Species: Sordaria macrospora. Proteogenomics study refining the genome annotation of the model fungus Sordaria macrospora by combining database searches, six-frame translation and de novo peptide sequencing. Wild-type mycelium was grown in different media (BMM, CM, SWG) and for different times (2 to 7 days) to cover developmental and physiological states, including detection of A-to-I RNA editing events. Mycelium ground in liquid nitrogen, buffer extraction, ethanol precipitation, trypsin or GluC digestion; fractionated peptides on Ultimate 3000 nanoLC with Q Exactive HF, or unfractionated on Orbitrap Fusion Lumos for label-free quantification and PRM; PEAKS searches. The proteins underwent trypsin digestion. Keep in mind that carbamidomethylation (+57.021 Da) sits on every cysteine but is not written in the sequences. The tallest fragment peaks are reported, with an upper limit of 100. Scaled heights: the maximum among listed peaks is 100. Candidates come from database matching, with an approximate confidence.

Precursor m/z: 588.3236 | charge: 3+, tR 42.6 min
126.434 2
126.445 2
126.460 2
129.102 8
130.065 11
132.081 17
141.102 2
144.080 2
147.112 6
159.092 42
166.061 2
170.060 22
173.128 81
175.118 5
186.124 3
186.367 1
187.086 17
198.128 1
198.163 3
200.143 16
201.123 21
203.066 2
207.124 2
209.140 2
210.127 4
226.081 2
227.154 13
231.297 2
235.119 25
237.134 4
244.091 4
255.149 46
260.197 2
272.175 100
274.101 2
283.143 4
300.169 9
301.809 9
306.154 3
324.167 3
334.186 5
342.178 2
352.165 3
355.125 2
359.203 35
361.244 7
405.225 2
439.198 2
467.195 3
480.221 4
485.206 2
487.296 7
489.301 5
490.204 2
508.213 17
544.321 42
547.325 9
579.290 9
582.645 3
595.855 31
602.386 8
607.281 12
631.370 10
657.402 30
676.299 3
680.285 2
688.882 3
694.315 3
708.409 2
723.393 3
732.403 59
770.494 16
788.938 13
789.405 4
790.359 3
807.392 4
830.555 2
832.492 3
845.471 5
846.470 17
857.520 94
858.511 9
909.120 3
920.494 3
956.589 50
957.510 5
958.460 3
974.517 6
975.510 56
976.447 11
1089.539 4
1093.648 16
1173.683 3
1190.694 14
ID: WISDAPHVSILGKPSR, 0.99
Chemical formula: C80H127N23O22 | Mass error: -2.1 ppm | Explained intensity: 56% | Backbone bonds with an ion: 14 of 15 | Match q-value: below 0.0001
Annotated peaks:
175.118  y1
359.203  y3
487.296  y4
544.321  y5
657.402  y6
770.494  y7
857.520  y8
956.589  y9
1093.648  y10
547.325  y10++
1190.694  y11
595.855  y11++
631.370  y12++
688.882  y13++
732.403  y14++
788.938  y15++
300.169  b2
807.392  b7
342.178  y3-NH3
1173.683  y11-NH3
723.393  y14-H2O++
272.175  a2
582.645  precursor-NH3+++
186.124  int. GK
203.066  int. SD
207.124  int. PH-CO
209.140  int. HV-CO
235.119  int. PH
237.134  int. HV
274.101  int. SDA
306.154  int. APH
324.167  int. HVS
334.186  int. PHV
405.225  int. APHV
159.092  W immonium
Probable second peptide in the scan: SIENELQTLK/2 at m/z 587.82, with y1 147.112, b2 201.123, y2 260.197, y3 361.244, y4 489.301, y5 602.386, y7 845.471, y8 974.517